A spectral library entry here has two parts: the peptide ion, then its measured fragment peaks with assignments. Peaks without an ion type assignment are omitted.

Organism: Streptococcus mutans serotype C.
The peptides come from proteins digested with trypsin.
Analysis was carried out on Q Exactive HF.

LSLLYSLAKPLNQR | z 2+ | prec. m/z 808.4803
(136.076 7) (Y immonium)
(173.128 6) (a2)
(175.119 5) (y1)
(199.180 5) (internal LL-CO)
(201.123 19) (b2)
(227.175 5) (internal LL)
(249.159 4) (internal LY-CO)
(277.154 6) (internal LY)
(296.196 68) (b3-H2O)
(314.206 42) (b3)
(346.175 10) (internal LYS-H2O)
(364.186 9) (internal LYS)
(399.295 11) (a4)
(417.218 5) (y3)
(427.291 12) (b4)
(477.270 9) (internal SLLY)
(513.805 9) (y9 2+)
(595.337 16) (y10 2+)
(610.325 9) (y5-NH3)
(627.356 100) (y5)
(651.878 11) (y11 2+)
(659.374 7) (b6-H2O)
(708.420 8) (y12 2+)
(751.936 7) (y13 2+)
(755.450 45) (y6)
(826.487 74) (y7)
(939.571 37) (y8)
(1009.580 7) (y9-NH3)
(1026.603 92) (y9)
(1172.644 5) (y10-NH3)
(1189.666 89) (y10)
(1302.750 21) (y11)
Confidence: 99%